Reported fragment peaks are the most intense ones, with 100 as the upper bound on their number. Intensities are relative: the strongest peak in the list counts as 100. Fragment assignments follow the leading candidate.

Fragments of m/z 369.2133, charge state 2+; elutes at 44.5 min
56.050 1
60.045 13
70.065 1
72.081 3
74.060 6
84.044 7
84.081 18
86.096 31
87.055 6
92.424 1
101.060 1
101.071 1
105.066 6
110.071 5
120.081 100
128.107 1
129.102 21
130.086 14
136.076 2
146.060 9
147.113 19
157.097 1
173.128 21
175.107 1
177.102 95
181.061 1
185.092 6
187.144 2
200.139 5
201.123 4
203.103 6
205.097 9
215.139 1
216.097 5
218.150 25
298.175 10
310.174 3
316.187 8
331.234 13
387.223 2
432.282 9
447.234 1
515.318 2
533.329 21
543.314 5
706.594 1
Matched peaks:
y_1 +K: 147.113
y_2 +A: 218.150
y_3 +L: 331.234
y_4 +T: 432.282
y_5 +T: 533.329
b_2 +GF: 205.097
y_1-H2O: 129.102
y_1-NH3: 130.086
y_2-H2O: 200.139
y_2-NH3: 201.123
y_5-H2O: 515.318
a_2: 177.102
internal TT-CO: 175.107
internal TT-H2O: 185.092
internal TL-CO: 187.144
internal TT: 203.103
internal TL: 215.139
internal TTL-H2O: 298.175
internal TTL: 316.187
internal TTLA: 387.223
Imm-T: 74.060
Imm-K-NH3: 84.081
Imm-L/I: 86.096
Imm-F: 120.081
Candidate sequences:
* GFTTLAK [possible, 60%]
* GFTTIAK [possible, 40%]
These differ only by I and L, which have the same mass.
Observed mass: 736.412 Da

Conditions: The sample: organism: Helicobacter pylori. Proteins were subjected to digestion with trypsin.